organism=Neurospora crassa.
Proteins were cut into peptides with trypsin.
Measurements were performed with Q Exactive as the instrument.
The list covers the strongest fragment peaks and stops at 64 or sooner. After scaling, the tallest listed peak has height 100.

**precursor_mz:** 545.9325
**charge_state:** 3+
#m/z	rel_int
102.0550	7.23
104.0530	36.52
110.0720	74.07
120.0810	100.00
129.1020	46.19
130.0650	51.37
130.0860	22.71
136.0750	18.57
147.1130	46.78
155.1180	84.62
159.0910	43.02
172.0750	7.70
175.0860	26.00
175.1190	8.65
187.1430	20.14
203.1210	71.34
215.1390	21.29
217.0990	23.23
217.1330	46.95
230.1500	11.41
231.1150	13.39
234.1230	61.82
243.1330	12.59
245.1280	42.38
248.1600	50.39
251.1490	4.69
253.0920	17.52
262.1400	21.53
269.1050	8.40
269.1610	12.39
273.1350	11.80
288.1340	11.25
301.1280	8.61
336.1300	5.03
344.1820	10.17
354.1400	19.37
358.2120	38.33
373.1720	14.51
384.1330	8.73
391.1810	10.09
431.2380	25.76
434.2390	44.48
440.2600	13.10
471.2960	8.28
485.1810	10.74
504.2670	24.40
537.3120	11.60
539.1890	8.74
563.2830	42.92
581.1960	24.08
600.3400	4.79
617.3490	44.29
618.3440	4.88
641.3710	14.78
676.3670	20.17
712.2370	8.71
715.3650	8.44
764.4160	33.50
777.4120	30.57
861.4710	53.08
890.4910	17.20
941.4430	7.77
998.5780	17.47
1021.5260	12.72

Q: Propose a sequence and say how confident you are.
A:
- NFTDHMLTIEWTK (very strong, 99%)

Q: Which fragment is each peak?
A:
  102.06 imm(E)
  104.05 imm(M)
  110.07 imm(H)
  120.08 imm(F)
  129.10 y1-H2O
  130.09 y1-NH3
  147.11 y1
  159.09 imm(W)
  230.15 y2-H2O
  234.12 a2
  248.16 y2
  273.14 y4-H2O^2+
  336.13 int TDH-H2O
  344.18 int TIE
  354.14 int TDH
  384.13 int DHM
  434.24 y3
  485.18 int TDHM
  563.28 y4
  676.37 y5
  777.41 y6
  890.49 y7
  1021.53 y8

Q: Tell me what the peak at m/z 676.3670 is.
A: The signal at m/z 676.3670 is annotated y5: the last 5 residues (IEWTK), charge 1+.

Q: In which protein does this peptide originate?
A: Branched-chain-amino-acid aminotransferase (ilv-6, Q7S699), residues 66 to 78.

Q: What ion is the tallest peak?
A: Assignment for m/z 120.0810: imm(F), i.e. the immonium ion of phenylalanine.